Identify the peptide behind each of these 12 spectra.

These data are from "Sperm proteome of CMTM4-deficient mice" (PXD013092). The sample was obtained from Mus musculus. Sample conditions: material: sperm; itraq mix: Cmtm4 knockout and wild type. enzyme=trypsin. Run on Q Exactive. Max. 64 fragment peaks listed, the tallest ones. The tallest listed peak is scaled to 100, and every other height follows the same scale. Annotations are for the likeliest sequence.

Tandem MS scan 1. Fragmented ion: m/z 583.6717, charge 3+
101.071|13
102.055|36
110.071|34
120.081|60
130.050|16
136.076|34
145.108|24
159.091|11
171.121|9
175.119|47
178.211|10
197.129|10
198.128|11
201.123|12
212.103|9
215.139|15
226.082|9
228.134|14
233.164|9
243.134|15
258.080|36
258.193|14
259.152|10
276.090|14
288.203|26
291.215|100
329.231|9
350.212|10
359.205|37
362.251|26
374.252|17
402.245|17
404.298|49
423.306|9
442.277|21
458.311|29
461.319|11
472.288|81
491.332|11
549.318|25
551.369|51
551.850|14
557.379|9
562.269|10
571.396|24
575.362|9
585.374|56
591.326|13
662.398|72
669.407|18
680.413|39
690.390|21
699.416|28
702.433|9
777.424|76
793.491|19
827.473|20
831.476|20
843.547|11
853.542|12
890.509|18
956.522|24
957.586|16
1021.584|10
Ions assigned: 101.071 -> imm(Q), 102.055 -> imm(E), 120.081 -> imm(F), 145.108 -> cleaved tag, 215.139 -> EI-CO internal, 228.134 -> LN internal, 243.134 -> EI internal, 291.215 -> y1, 359.205 -> b2, 404.298 -> y2, 472.288 -> b3, 551.369 -> y3, 557.379 -> a4, 585.374 -> b4, 662.398 -> y4-H2O, 680.413 -> y4, 699.416 -> b5, 793.491 -> y5, 827.473 -> b6, 956.522 -> b7
Likeliest peptide: [iTRAQ4plex]-VDLLNQEIEFLK[iTRAQ4plex] - high

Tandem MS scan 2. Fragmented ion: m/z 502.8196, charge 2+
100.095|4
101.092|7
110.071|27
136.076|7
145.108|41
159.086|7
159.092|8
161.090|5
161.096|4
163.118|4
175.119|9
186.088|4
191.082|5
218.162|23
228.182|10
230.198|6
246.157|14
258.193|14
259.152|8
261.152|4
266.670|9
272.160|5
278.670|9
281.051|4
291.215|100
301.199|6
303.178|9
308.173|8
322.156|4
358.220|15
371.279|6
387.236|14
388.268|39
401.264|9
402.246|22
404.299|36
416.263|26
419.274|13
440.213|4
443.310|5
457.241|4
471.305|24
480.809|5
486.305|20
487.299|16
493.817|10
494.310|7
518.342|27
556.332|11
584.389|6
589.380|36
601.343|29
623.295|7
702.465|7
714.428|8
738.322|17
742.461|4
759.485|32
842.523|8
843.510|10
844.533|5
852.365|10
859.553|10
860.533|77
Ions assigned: 145.108 -> cleaved tag, 186.088 -> AN internal, 218.162 -> a1, 246.157 -> b1, 291.215 -> y1, 303.178 -> b2, 388.268 -> a3, 404.299 -> y2, 416.263 -> b3, 487.299 -> b4, 493.817 -> p-H2O++, 494.310 -> p-NH3++, 518.342 -> y3, 589.380 -> y4, 601.343 -> b5, 702.465 -> y5, 714.428 -> b6, 742.461 -> y6-NH3, 759.485 -> y6
Likeliest peptide: [iTRAQ4plex]-TGLANIK[iTRAQ4plex] - high

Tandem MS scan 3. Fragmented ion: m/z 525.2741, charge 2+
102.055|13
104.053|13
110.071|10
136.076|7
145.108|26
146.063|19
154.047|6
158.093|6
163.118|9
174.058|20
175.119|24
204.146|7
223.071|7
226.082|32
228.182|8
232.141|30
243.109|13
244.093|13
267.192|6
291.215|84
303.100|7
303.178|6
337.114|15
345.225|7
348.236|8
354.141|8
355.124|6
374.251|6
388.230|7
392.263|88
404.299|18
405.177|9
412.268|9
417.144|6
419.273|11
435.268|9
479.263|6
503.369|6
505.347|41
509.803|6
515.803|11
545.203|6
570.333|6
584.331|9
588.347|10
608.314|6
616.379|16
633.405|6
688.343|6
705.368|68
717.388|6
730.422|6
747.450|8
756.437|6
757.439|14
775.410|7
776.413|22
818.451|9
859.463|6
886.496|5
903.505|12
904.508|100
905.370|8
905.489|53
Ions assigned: 102.055 -> imm(E), 104.053 -> imm(M), 145.108 -> cleaved tag, 146.063 -> a1, 174.058 -> b1, 291.215 -> y1, 303.100 -> b2, 374.251 -> y2-H2O, 392.263 -> y2, 417.144 -> b3, 505.347 -> y3, 545.203 -> b4, 616.379 -> y4-NH3, 633.405 -> y4, 730.422 -> y5-NH3, 747.450 -> y5, 859.463 -> y6-NH3
Likeliest peptide: [Acetyl]-MENQLTK[iTRAQ4plex] - high

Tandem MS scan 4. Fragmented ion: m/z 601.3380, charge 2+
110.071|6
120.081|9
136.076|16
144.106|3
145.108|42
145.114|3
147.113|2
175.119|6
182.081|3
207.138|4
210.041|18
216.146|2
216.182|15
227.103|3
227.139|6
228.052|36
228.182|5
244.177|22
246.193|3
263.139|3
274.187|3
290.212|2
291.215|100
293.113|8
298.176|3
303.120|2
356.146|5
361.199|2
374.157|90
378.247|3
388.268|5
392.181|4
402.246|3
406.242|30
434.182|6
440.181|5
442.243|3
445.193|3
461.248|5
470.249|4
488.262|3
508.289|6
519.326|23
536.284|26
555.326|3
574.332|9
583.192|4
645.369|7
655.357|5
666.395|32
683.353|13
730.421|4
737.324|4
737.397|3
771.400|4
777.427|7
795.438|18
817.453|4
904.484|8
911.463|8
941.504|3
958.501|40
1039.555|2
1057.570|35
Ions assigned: 120.081 -> imm(F), 136.076 -> imm(Y), 145.108 -> cleaved tag, 216.182 -> a1, 244.177 -> b1, 274.187 -> y1-NH3, 291.215 -> y1, 293.113 -> YE internal, 406.242 -> y2, 440.181 -> YEF internal, 508.289 -> a3, 519.326 -> y3, 536.284 -> b3, 655.357 -> a4, 666.395 -> y4, 683.353 -> b4, 777.427 -> y5-H2O, 795.438 -> y5, 911.463 -> b6, 958.501 -> y6
Likeliest peptide: [iTRAQ4plex]-VYEFLDK[iTRAQ4plex] - high

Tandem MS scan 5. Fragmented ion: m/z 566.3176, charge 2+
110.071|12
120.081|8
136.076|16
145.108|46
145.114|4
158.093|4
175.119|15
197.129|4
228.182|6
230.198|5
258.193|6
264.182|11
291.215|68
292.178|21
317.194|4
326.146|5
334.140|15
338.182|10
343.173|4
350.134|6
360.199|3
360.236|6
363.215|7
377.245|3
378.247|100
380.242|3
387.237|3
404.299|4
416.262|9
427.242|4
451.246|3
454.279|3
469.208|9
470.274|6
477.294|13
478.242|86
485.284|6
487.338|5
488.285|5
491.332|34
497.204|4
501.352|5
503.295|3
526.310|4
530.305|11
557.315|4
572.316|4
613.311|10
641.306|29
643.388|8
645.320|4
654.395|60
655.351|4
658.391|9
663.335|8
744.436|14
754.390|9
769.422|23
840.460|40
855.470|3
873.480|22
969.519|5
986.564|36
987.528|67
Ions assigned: 120.081 -> imm(F), 136.076 -> imm(Y), 145.108 -> cleaved tag, 264.182 -> a1, 291.215 -> y1, 292.178 -> b1, 350.134 -> ADY internal, 360.236 -> y2-H2O, 363.215 -> b2, 378.247 -> y2, 478.242 -> b3, 491.332 -> y3, 557.315 -> p-H2O++, 613.311 -> a4, 641.306 -> b4, 654.395 -> y4, 754.390 -> b5, 769.422 -> y5, 840.460 -> y6
Likeliest peptide: [iTRAQ4plex]-FADYISK[iTRAQ4plex] - high

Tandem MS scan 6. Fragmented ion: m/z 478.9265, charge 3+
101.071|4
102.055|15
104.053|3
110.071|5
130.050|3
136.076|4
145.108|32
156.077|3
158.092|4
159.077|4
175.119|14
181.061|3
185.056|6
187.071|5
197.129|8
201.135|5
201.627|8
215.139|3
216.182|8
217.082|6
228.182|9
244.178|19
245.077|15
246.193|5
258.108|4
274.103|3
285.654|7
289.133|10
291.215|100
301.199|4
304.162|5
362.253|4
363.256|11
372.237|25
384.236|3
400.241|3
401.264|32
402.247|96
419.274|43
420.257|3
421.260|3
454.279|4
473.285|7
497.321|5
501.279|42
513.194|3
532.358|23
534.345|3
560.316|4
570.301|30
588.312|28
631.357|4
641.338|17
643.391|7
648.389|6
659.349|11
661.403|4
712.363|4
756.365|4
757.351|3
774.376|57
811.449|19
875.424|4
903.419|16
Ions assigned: 101.071 -> imm(Q), 102.055 -> imm(E), 145.108 -> cleaved tag, 159.077 -> SA internal, 187.071 -> AD internal, 201.627 -> y2-NH3++, 216.182 -> a1, 217.082 -> ES internal, 244.178 -> b1, 245.077 -> DE internal, 258.108 -> QE internal, 274.103 -> SAD internal, 291.215 -> y1, 372.237 -> b2, 401.264 -> y2-H2O, 402.247 -> y2-NH3, 419.274 -> y2, 473.285 -> a3, 501.279 -> b3, 532.358 -> y3, 560.316 -> a4, 570.301 -> b4-H2O, 588.312 -> b4, 631.357 -> a5, 641.338 -> b5-H2O, 643.391 -> y4-H2O, 659.349 -> b5, 661.403 -> y4, 756.365 -> b6-H2O, 757.351 -> b6-NH3, 774.376 -> b6, 875.424 -> a7, 903.419 -> b7
Likeliest peptide: [iTRAQ4plex]-VQESADELQK[iTRAQ4plex] - high

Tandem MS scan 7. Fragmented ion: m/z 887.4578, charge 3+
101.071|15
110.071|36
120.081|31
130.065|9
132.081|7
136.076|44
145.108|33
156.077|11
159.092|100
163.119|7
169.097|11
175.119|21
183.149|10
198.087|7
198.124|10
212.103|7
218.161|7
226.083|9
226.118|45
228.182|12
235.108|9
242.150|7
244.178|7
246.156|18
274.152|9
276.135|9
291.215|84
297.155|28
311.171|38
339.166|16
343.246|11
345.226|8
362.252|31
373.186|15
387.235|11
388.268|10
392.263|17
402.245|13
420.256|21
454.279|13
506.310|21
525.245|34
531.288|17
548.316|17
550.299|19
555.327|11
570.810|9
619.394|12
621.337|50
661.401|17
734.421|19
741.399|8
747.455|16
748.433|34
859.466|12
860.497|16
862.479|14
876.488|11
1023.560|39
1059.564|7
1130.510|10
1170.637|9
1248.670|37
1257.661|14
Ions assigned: 101.071 -> imm(Q), 136.076 -> imm(Y), 145.108 -> cleaved tag, 246.156 -> a1, 274.152 -> b1, 291.215 -> y1, 387.235 -> b2, 454.279 -> y2, 550.299 -> b3, 621.337 -> b4, 734.421 -> b5, 862.479 -> b6, 1059.564 -> b8-H2O, 1130.510 -> y8
Likeliest peptide: [iTRAQ4plex]-EIYALQNTLQVLNSC[Carbamidomethyl]NSNYK[iTRAQ4plex] - fairly high

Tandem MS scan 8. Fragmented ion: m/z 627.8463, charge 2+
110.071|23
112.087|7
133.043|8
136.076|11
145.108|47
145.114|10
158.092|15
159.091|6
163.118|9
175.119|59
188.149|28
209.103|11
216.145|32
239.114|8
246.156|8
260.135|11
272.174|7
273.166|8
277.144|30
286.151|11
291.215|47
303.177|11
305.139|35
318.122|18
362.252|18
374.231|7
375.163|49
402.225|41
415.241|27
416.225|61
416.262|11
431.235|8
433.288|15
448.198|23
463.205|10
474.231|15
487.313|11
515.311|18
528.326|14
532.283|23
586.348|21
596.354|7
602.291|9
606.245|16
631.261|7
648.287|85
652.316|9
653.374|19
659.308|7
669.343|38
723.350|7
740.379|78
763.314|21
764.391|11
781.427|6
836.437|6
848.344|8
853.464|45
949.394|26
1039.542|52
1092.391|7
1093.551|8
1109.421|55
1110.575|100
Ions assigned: 110.071 -> imm(H), 112.087 -> imm(R-NH3), 145.108 -> cleaved tag, 158.092 -> y1-NH3, 159.091 -> imm(W), 175.119 -> y1, 188.149 -> a1, 216.145 -> b1, 286.151 -> y2-NH3, 303.177 -> y2, 374.231 -> a2, 402.225 -> b2, 431.235 -> y3, 487.313 -> a3, 515.311 -> b3, 532.283 -> y4, 586.348 -> b4, 652.316 -> y5-NH3, 669.343 -> y5, 723.350 -> y6-NH3, 740.379 -> y6, 836.437 -> y7-NH3, 853.464 -> y7, 1039.542 -> y8
Likeliest peptide: [iTRAQ4plex]-AWIAHTQQR - high

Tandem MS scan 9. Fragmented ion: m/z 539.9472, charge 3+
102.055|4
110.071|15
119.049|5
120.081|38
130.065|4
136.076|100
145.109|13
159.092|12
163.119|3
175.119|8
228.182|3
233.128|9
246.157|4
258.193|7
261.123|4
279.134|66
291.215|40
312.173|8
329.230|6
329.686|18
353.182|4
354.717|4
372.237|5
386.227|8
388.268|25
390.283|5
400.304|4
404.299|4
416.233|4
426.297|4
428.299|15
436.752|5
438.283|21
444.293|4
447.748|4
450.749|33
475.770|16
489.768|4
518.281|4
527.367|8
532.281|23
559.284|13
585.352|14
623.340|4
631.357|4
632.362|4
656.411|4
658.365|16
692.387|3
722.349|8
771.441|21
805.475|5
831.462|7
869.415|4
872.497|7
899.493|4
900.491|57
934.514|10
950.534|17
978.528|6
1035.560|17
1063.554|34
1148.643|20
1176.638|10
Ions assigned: 102.055 -> imm(E), 136.076 -> imm(Y), 145.109 -> cleaved tag, 261.123 -> y2-H2O, 279.134 -> y2, 329.686 -> b4++, 386.227 -> b5++, 450.749 -> b6++, 532.281 -> b7++, 658.365 -> b4, 771.441 -> b5, 872.497 -> a6, 900.491 -> b6, 1035.560 -> a7, 1063.554 -> b7, 1148.643 -> a8, 1176.638 -> b8
Likeliest peptide: [iTRAQ4plex]-RLEDLEYLYPY - high

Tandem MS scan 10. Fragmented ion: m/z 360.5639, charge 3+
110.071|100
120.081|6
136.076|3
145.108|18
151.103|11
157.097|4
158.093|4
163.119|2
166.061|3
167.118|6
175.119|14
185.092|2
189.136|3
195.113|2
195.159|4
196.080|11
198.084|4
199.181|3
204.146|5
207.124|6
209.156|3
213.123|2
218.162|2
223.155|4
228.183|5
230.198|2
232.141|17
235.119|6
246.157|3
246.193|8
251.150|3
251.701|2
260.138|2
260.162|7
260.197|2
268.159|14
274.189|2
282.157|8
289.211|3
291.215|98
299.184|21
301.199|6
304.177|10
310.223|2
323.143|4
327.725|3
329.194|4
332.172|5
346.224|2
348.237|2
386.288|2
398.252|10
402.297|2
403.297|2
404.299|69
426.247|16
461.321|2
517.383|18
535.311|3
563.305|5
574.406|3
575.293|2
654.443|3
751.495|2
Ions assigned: 110.071 -> imm(H), 145.108 -> cleaved tag, 167.118 -> PP-CO internal, 195.113 -> PP internal, 204.146 -> a1, 207.124 -> PH-CO internal, 223.155 -> HL-CO internal, 232.141 -> b1, 235.119 -> PH internal, 251.150 -> HL internal, 274.189 -> y1-NH3, 282.157 -> b4++, 291.215 -> y1, 301.199 -> a2, 327.725 -> y4++, 329.194 -> b2, 332.172 -> PPH internal, 386.288 -> y2-H2O, 398.252 -> a3, 404.299 -> y2, 426.247 -> b3, 517.383 -> y3, 535.311 -> a4, 563.305 -> b4, 654.443 -> y4, 751.495 -> y5
Likeliest peptide: [iTRAQ4plex]-SPPHLIK[iTRAQ4plex] - fairly high or [iTRAQ4plex]-SPPHLLK[iTRAQ4plex] - very low

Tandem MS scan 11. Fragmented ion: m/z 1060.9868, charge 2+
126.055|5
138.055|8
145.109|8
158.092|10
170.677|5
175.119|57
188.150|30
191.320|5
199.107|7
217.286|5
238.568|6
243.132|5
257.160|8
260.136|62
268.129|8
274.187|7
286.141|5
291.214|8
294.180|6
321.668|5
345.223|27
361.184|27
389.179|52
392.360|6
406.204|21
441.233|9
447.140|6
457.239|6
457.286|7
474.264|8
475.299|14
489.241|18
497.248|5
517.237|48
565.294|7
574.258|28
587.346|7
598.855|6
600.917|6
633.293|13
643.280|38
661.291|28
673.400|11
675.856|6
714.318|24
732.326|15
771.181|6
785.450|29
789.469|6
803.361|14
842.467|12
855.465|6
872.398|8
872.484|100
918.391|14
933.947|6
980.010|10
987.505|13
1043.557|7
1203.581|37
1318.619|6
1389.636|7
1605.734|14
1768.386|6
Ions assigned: 145.109 -> cleaved tag, 158.092 -> y1-NH3, 175.119 -> y1, 199.107 -> PT internal, 243.132 -> IE internal, 257.160 -> y2-NH3, 260.136 -> b1, 268.129 -> SPT-H2O internal, 274.187 -> y2, 286.141 -> SPT internal, 345.223 -> y3, 361.184 -> a2, 389.179 -> b2, 441.233 -> PTIE internal, 457.239 -> y4-NH3, 474.264 -> y4, 489.241 -> a3, 517.237 -> b3, 574.258 -> b4, 587.346 -> y5, 633.293 -> a5, 643.280 -> b5-H2O, 661.291 -> b5, 714.318 -> b6-H2O, 732.326 -> b6, 785.450 -> y7, 803.361 -> b7, 855.465 -> y8-NH3, 872.484 -> y8, 918.391 -> b8, 987.505 -> y9, 1203.581 -> y11, 1318.619 -> y12, 1389.636 -> y13
Likeliest peptide: [iTRAQ4plex]-DEQGSAADSEDSPTIEAVR - high

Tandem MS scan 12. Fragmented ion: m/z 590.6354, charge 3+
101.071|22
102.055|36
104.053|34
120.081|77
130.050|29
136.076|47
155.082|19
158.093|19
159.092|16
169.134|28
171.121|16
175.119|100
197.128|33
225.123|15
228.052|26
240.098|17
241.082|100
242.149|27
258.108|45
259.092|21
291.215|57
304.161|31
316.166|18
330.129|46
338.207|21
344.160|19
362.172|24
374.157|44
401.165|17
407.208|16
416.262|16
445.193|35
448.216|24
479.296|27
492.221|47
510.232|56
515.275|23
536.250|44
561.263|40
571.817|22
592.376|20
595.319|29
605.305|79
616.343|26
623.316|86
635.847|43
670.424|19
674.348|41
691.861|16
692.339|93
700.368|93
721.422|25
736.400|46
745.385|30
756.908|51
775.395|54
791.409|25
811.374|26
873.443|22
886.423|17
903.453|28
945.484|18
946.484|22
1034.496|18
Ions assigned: 101.071 -> imm(Q), 102.055 -> imm(E), 104.053 -> imm(M), 136.076 -> imm(Y), 158.093 -> y1-NH3, 175.119 -> y1, 304.161 -> y2, 492.221 -> b3-H2O, 510.232 -> b3, 561.263 -> y4, 595.319 -> a4, 605.305 -> b4-H2O, 623.316 -> b4, 674.348 -> y5, 736.400 -> b5, 775.395 -> y6, 886.423 -> y7-NH3, 903.453 -> y7, 1034.496 -> y8
Likeliest peptide: [iTRAQ4plex]-DYSLIMQTLQEER - high